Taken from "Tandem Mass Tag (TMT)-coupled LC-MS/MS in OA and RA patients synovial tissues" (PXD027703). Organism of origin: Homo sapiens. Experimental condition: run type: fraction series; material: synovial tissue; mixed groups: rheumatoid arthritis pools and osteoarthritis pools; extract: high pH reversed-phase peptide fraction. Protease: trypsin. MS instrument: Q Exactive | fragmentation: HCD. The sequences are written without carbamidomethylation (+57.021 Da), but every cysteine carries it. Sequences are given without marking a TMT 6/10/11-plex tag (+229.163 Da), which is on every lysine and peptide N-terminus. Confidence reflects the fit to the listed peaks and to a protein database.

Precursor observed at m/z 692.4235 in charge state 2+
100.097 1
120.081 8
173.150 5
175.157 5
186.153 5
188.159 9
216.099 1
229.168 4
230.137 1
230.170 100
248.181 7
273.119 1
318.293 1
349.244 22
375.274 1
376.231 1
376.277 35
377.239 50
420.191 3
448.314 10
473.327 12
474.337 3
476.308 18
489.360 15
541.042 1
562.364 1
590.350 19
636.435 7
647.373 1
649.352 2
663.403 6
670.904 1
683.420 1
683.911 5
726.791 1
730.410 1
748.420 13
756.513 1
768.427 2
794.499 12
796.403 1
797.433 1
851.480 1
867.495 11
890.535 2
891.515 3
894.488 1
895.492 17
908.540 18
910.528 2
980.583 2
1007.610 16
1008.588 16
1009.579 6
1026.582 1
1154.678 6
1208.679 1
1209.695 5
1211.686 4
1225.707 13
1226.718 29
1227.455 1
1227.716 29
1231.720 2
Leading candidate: FVNTGFIK
Assignment confidence: 0.98
Modified residues: only the fixed ones; Elemental formula: C61[13C]8H108N12[15N]2O15; Monoisotopic mass: 1382.8328 Da; Precursor error: -0.2 ppm; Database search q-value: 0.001; Source protein: Estradiol 17-beta-dehydrogenase 11 (HSD17B11, Q8NBQ5); Residues: 220-227; Taxon: Homo sapiens; Cleavage: one end was not made by the enzyme; Order not shown by the fragments: T4-G5
Peak labels: F immonium at 120.081 | internal-NT at 216.099 | intact tag at 230.170 | internal-NTG at 273.119 | a1 at 349.244 | y1 at 376.277 | b1 at 377.239 | internal-NTGF at 420.191 | a2 at 448.314 | b2 at 476.308 | y2 at 489.360 | b3 at 590.350 | y3 at 636.435 | precursor-H2O^2 at 683.420 | precursor-NH3^2 at 683.911 | b5-H2O at 730.410 | b5 at 748.420 | y5 at 794.499 | a6 at 867.495 | y6-H2O at 890.535 | y6-NH3 at 891.515 | b6 at 895.492 | y6 at 908.540 | y7 at 1007.610